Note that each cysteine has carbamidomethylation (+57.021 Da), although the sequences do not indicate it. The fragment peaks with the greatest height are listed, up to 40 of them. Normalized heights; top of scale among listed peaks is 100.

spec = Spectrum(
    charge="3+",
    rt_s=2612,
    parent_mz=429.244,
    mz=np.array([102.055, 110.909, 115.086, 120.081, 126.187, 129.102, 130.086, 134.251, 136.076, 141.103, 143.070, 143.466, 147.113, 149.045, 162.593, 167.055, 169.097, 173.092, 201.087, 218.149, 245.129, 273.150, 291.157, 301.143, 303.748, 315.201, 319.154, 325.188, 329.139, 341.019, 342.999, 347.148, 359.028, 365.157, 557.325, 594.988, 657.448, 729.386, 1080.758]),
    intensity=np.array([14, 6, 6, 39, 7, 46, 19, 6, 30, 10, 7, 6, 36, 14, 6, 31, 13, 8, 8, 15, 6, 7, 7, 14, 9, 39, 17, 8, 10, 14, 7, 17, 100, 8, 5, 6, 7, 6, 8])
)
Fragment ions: 147.113 y1 +K, 218.149 y2 +A, 315.201 y3 +P, 557.325 y5 +EL, 729.386 b7, 129.102 y1-H2O, 130.086 y1-NH3, 102.055 imm E, 120.081 imm F
Ranking:
#1 LKAPFGDELPAK - 0.90
PTMs: none; Formula: C60H96N14O17; Share of listed intensity explained: 35%; Cleavages seen: 4 of 11; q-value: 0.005; Protein match: Aconitate hydratase, mitochondrial (mAcon1, Q9VIE8); Organism: Drosophila melanogaster; Residues the ladder does not order: L1-D7, E8-L9

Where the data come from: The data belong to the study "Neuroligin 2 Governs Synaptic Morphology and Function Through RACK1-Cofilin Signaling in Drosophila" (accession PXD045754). Species: Drosophila melanogaster. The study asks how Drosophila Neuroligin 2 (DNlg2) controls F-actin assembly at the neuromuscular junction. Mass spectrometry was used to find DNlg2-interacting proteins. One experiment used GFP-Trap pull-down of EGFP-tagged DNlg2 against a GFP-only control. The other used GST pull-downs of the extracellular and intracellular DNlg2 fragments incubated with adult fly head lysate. The sample: extract: affinity pull-down. Proteins were digested with trypsin. Mass spectrometer: Q Exactive. Fragmentation method: HCD.